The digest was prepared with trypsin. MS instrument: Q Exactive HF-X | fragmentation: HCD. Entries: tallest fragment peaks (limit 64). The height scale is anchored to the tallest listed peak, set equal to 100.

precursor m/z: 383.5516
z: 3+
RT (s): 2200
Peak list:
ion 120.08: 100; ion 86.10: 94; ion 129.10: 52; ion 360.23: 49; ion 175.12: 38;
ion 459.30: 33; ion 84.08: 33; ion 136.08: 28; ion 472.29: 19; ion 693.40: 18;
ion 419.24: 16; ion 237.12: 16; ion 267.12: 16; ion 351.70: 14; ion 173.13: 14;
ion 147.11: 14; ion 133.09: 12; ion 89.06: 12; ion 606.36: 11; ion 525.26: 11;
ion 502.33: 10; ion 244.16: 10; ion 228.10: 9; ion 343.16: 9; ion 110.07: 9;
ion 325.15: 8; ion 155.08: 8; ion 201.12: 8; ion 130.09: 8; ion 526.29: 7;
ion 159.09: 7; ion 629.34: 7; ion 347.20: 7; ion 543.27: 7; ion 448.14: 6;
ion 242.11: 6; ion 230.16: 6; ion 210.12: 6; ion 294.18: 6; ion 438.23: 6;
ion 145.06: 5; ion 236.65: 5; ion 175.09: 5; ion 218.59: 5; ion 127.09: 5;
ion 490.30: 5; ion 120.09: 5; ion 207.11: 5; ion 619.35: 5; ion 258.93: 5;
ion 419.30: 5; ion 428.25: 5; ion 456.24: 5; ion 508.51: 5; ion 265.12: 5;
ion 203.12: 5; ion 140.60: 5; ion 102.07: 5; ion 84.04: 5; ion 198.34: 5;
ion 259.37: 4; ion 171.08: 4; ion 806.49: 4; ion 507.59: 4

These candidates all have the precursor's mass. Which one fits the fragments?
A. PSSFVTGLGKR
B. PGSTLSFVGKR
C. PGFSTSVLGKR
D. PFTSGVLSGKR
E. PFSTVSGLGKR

B
Matching the b and y ions to the spectrum gives 3 for A, 14 for B, 4 for C, 3 for D and 3 for E.

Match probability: 99%
Peaks accounted for: {"84.08": "imm K-NH3", "86.10": "imm L/I", "120.08": "imm F", "127.09": "a2", "145.06": "int GS", "155.08": "b2", "173.13": "int LS-CO", "175.12": "y1", "201.12": "int LS", "230.16": "y4^2", "242.11": "b3", "325.15": "b4-H2O", "343.16": "b4", "347.20": "y6^2", "360.23": "y3", "428.25": "a5", "438.23": "b5-H2O", "456.24": "b5", "459.30": "y4", "525.26": "b6-H2O", "526.29": "y10^2", "543.27": "b6", "606.36": "y5", "693.40": "y6", "806.49": "y7"}